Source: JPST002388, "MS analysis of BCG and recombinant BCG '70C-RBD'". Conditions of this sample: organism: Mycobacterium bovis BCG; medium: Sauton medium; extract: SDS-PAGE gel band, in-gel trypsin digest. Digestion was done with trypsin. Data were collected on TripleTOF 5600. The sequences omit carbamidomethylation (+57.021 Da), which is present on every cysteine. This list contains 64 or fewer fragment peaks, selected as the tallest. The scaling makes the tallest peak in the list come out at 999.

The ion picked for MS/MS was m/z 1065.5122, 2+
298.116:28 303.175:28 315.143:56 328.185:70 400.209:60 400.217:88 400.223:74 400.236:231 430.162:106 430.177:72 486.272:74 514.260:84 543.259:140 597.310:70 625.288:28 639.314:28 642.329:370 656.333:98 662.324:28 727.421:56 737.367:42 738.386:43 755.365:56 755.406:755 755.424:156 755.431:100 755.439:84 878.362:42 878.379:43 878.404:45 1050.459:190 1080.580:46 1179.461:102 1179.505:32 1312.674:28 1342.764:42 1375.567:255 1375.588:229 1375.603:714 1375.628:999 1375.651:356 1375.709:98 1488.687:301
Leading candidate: LVDWQIPVEGDSEFDPQR (secure)
Modifications: none
Calculated monoisotopic mass: 2129.0065 Da
Error: +1.5 ppm
Share of listed intensity explained: 49%
Observed mass: 2129.010 Da
Matched peaks:
ion	m/z
y2	303.175
int WQ	315.143
b3	328.185
y3	400.236
a4	486.272
b4	514.260
int DWQI	543.259
b5-NH3	625.288
b5	642.329
y5	662.324
b6-NH3	738.386
b6	755.406
y7	878.404
y9	1050.459
b9	1080.580
y10	1179.505
y12	1375.603
y13	1488.687